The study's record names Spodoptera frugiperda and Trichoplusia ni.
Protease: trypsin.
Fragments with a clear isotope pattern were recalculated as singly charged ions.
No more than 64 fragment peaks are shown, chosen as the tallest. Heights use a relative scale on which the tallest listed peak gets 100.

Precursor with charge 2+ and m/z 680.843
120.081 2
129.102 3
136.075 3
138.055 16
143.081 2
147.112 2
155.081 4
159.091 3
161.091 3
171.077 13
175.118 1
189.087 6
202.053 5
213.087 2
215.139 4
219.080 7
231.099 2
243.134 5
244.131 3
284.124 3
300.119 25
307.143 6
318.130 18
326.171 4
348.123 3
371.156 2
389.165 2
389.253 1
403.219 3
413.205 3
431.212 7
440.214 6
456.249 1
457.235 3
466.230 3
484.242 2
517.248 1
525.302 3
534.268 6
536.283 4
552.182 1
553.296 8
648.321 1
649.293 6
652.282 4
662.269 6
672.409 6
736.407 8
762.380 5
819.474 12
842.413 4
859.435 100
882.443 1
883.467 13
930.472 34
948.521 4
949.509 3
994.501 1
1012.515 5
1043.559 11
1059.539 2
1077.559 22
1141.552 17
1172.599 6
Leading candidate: STELAPLDNLC[Carbamidomethyl]K [near certain, 99%]
PTMs: carbamidomethylation on C11 | Molecular formula: C57H97N15O21S | Theoretical neutral mass: 1359.6704 Da | Explained intensity: 62% | Bonds covered: 9 of 11 | From protein: Ice-structuring glycoprotein-like isoform X1 (LOC113507722, A0A7E5WZZ1) | Protein positions: 86-97 | Peptide ends: one end was not made by the enzyme | Stretches of unproven order: S1-T2, N9-L10
Labelled peaks: y1 at 147.112 | y2 at 307.143 | y4 at 534.268 | y5 at 649.293 | y6 at 762.380 | y7 at 859.435 | y8 at 930.472 | y9 at 1043.559 | y10 at 1172.599 | b2 at 189.087 | b3 at 318.130 | b4 at 431.212 | y1-18 at 129.102 | y4-17 at 517.248 | y7-17 at 842.413 | b2-18 at 171.077 | b3-18 at 300.119 | b4-18 at 413.205 | b5-18 at 484.242 | a2 at 161.091 | a4 at 403.219 | TE-18 internal at 213.087 | EL-28 internal at 215.139 | TE internal at 231.099 | EL internal at 243.134 | PLD internal at 326.171 | PLDN internal at 440.214 | PLDNL internal at 553.296